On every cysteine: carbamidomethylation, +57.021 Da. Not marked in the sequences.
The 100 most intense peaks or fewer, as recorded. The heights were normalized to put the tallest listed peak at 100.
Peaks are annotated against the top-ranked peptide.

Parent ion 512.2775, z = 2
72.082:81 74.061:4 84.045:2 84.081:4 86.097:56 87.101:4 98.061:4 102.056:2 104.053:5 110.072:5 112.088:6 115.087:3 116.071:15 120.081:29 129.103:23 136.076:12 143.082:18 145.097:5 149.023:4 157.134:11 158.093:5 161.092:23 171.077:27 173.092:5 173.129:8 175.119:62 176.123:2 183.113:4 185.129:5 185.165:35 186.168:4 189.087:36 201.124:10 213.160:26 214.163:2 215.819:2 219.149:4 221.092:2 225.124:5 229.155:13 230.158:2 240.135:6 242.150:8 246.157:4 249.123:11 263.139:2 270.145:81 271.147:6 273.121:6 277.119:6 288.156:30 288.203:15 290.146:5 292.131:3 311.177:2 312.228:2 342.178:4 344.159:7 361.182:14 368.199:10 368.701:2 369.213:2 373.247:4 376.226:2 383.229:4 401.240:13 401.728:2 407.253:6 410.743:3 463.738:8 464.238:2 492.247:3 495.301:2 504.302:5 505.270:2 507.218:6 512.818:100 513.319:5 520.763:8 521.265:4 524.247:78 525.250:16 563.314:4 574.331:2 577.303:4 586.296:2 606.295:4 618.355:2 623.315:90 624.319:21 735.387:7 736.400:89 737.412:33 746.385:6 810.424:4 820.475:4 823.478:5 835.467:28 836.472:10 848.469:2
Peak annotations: y1 = 175.119; y2 = 290.146; y3 = 361.182; y4 = 524.247; y5 = 623.315; y6 = 736.400; y7 = 835.467; b2 = 189.087; b3 = 288.156; b4 = 401.240; y1-17 = 158.093; y2-17 = 273.121; y3-17 = 344.159; y4-17 = 507.218; y5-17 = 606.295; b2-18 = 171.077; b3-18 = 270.145; b4-18 = 383.229; a2 = 161.092; a4 = 373.247; TV-28 internal = 173.129; TV-18 internal = 183.113; VL-28 internal = 185.165; TV internal = 201.124; VL internal = 213.160; VY internal = 263.139; VLV internal = 312.228; LVY internal = 376.226; imm. V = 72.082; imm. T = 74.061; imm. L/I = 86.097; imm. R-17 = 112.088; imm. Y = 136.076; imm. L/I M+1 = 87.101; y1 M+1 = 176.123; VL-28 internal M+1 = 186.168; VL internal M+1 = 214.163; b3-18 M+1 = 271.147; y4 M+1 = 525.250; y5 M+1 = 624.319; y7 M+1 = 836.472
Proposed peptides: {"STVLVYADR": 0.99}
Modifications: none | Molecular formula: C45H74N12O15 | Calculated mass: 1022.5397 Da | Mass error: +0.8 ppm | Matched intensity: 67% | Cleavages seen: 7 of 8 | Protein match: Two-component system response regulator (FRAAL5119, Q0RFI4) | Organism: Frankia alni | Residues whose order the peaks leave open: S1-T2

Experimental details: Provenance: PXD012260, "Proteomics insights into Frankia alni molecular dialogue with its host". Organism of origin: Frankia alni ACN14a. The digestion used trypsin. The mass spectrometer used for acquisition was Q Exactive.